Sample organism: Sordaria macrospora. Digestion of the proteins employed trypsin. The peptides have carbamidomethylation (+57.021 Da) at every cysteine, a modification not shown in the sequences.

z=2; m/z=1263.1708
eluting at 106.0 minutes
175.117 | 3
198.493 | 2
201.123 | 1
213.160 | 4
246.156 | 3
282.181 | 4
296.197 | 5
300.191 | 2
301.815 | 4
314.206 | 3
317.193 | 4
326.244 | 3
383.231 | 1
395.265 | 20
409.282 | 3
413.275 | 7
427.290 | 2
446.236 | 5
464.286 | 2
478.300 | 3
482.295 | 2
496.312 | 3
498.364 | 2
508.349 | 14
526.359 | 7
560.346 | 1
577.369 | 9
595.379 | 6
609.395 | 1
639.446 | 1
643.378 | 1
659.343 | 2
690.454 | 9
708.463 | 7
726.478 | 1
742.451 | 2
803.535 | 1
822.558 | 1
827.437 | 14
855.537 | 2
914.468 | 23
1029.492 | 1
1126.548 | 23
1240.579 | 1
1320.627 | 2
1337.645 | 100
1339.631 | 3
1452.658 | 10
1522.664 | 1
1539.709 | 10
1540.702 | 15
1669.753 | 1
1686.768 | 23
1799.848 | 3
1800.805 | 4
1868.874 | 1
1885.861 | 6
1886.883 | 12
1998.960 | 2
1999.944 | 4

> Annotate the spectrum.
y(1) (175.117); y(2) (246.156); y(3) (317.193); y(4) (446.236); y(6) (659.343); y(8) (827.437); y(9) (914.468); y(10) (1029.492); y(11) (1126.548); y(12) (1240.579); y(13) (1337.645); y(14) (1452.658); y(15) (1539.709); y(16) (1686.768); y(17) (1799.848); y(18) (1886.883); b(2) (213.160); b(3) (326.244); b(4) (413.275); b(5) (526.359); b(6) (639.446); b(7) (726.478); y(13)-17 (1320.627); y(15)-17 (1522.664); y(16)-17 (1669.753); y(18)-18 (1868.874); b(4)-18 (395.265); b(5)-18 (508.349); b(7)-18 (708.463); a(5) (498.364); internal-LS (201.123); internal-LLS-18 (296.197); internal-LLS (314.206); internal-LLSI (427.290); y(15) isotope (1540.702)

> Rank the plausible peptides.
VLLSIISLFSDPNPDSPANVEAAR
Confidence: firm
Lower-ranked matches: none